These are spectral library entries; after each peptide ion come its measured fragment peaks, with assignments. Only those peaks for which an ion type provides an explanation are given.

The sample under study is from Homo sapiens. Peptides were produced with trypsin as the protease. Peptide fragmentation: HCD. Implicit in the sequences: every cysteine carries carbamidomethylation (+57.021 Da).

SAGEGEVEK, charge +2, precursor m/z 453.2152
#1 131.08 100% (a_2)
#2 747.35 69% (y_7)
#3 129.10 61% (y_1-H2O)
#4 159.08 54% (b_2)
#5 147.11 33% (y_1)
#6 130.09 21% (y_1-NH3)
#7 561.29 19% (y_5)
#8 102.06 12% (E immonium)
#9 276.15 11% (y_2)
#10 258.14 10% (y_2-H2O)
#11 375.22 9% (y_3)
#12 216.10 8% (b_3)
#13 818.38 8% (y_8)
#14 690.32 8% (y_6)
#15 373.14 5% (int. GEGE)
#16 286.14 5% (int. GEV)
#17 141.07 5% (b_2-H2O)
#18 444.21 4% (p-H2O 2+)
#19 729.34 3% (y_7-H2O)
#20 244.09 2% (int. GEG)
#21 101.11 2% (K immonium)
Estimated confidence: 0.99

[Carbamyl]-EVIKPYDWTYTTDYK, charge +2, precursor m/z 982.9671
#1 272.12 100% (b_2)
#2 1452.63 64% (y_11)
#3 129.10 56% (y_1-H2O)
#4 173.06 40% (b_1)
#5 242.19 19% (int. IK)
#6 310.18 18% (y_2)
#7 791.36 15% (y_12 2+ isotope)
#8 385.21 15% (b_3)
#9 790.86 14% (y_12 2+)
#10 244.13 14% (a_2)
#11 1580.72 10% (y_12)
#12 136.08 6% (Y immonium)
#13 974.45 6% (p-NH3 2+)
#14 1077.47 5% (y_8)
#15 147.11 5% (y_1)
#16 145.06 4% (a_1)
#17 526.25 4% (y_4)
#18 425.21 4% (y_3)
#19 357.21 4% (a_3)
#20 562.23 4% (int. PYDW)
#21 627.29 4% (y_5)
#22 130.09 4% (y_1-NH3)
#23 891.40 3% (y_7)
Estimated confidence: 0.99

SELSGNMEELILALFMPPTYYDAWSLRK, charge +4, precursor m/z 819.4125
#1 748.88 100% (y_12 2+)
#2 120.08 22% (F immonium)
#3 217.08 18% (b_2)
#4 1496.75 16% (y_12)
#5 814.40 15% (y_13 2+)
#6 1090.46 11% (b_10)
#7 189.09 10% (a_2)
#8 1399.70 8% (y_11)
#9 887.93 8% (y_14 2+)
#10 332.20 7% (int. ALF)
#11 136.08 7% (Y immonium)
#12 185.13 7% (int. LA)
#13 700.35 7% (y_11 2+)
#14 1203.55 7% (b_11)
#15 979.98 6% (y_16 2+)
#16 977.38 6% (b_9)
#17 944.47 6% (y_15 2+)
#18 104.05 5% (M immonium)
#19 760.44 5% (y_6)
#20 102.06 5% (E immonium)
#21 261.16 4% (int. LF)
#22 740.37 4% (y_12-NH3 2+)
#23 157.13 4% (int. LA-CO)
#24 129.10 3% (y_1-H2O)
#25 201.12 3% (int. LS)
#26 330.17 2% (b_3)
#27 1201.59 2% (y_9)
#28 199.18 2% (int. LI-CO)
#29 227.18 2% (int. LI)
#30 173.13 2% (int. LS-CO)
#31 159.09 2% (W immonium)
#32 147.11 2% (y_1)
#33 1186.54 2% (b_11-NH3)
#34 233.16 2% (int. LF-CO)
#35 1038.55 2% (y_8)
#36 588.26 2% (b_6)
#37 651.83 1% (y_10 2+)
Estimated confidence: 0.99

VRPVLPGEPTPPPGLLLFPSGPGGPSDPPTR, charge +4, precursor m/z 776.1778
#1 470.27 100% (y_4)
#2 120.08 54% (b_2-NH3 2+)
#3 848.50 39% (b_8)
#4 1046.60 32% (b_10)
#5 611.29 26% (y_13 2+)
#6 212.10 25% (int. GPG)
#7 1221.58 20% (y_13)
#8 565.38 20% (b_5)
#9 490.74 19% (y_10 2+)
#10 175.12 16% (y_1)
#11 769.38 13% (y_7)
#12 810.98 12% (b_16 2+)
#13 519.26 12% (y_11 2+)
#14 284.12 9% (int. PGE)
#15 102.06 8% (E immonium)
#16 754.43 8% (b_15 2+)
#17 883.42 8% (y_9)
#18 462.27 7% (int. PPPGL)
#19 385.20 7% (y_7 2+)
#20 826.40 7% (y_8)
#21 1124.54 7% (y_12)
#22 801.97 6% (b_16-H2O 2+)
#23 867.52 6% (b_17 2+)
Estimated confidence: 0.99

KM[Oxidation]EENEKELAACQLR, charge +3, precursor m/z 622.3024
#1 718.37 100% (y_6)
#2 647.33 76% (y_5)
#3 831.45 67% (y_7)
#4 960.50 49% (y_8)
#5 777.31 33% (b_6)
#6 517.73 30% (b_8 2+)
#7 576.29 30% (y_4)
#8 175.12 20% (y_1)
#9 509.22 13% (b_8-NH3 2+)
#10 416.26 11% (y_3)
#11 102.05 11% (E immonium)
#12 616.63 10% (p-NH3 3+)
#13 288.20 7% (y_2)
#14 508.72 7% (b_8-H2O 2+)
#15 212.14 7% (b_2-CH4SO)
#16 888.37 6% (b_7-NH3)
#17 101.11 6% (a_1)
Estimated confidence: 0.99